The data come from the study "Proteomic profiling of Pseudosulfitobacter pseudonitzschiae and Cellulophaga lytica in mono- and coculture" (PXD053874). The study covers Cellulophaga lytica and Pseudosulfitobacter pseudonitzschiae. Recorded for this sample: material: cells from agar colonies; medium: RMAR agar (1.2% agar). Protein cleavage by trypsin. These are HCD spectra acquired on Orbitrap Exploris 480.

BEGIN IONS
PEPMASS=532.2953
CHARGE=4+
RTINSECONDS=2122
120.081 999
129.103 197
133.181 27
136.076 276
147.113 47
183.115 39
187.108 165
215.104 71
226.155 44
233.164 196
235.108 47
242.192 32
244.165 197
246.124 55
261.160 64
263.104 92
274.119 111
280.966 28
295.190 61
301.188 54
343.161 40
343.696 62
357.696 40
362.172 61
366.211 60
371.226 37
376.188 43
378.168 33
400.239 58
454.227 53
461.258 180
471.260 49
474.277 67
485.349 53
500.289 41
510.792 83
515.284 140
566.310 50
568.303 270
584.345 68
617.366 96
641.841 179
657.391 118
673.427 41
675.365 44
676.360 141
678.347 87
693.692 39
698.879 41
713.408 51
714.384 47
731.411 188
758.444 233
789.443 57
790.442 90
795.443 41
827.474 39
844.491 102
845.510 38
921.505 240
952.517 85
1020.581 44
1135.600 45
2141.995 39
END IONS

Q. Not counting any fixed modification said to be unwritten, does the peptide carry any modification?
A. No reportable modification.

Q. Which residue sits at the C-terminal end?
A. K, lysine.

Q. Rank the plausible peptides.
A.
1) FLKEVNLFDVYTGDKLPK | firm

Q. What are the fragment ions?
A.
immonium F: 120.081
y1-H2O: 129.103
immonium Y: 136.076
y1: 147.113
int. DV-CO: 187.108
int. DV: 215.104
y2-H2O: 226.155
a2: 233.164
int. FD-CO: 235.108
y2: 244.165
b2: 261.160
int. FD: 263.104
int. EVN: 343.161
b6-NH3(2+): 357.696
int. FDV: 362.172
b6(2+): 366.211
int. LFD: 376.188
int. DVY: 378.168
y8(2+): 461.258
int. KEVN: 471.260
y4: 485.349
b4-H2O: 500.289
y9(2+): 510.792
y10(2+): 568.303
b5: 617.366
y11(2+): 641.841
y6: 657.391
b11-NH3(2+): 676.360
b6-H2O: 713.408
b6-NH3: 714.384
b6: 731.411
y7: 758.444
b7-NH3: 827.474
b7: 844.491
y8: 921.505
y9: 1020.581
y10: 1135.600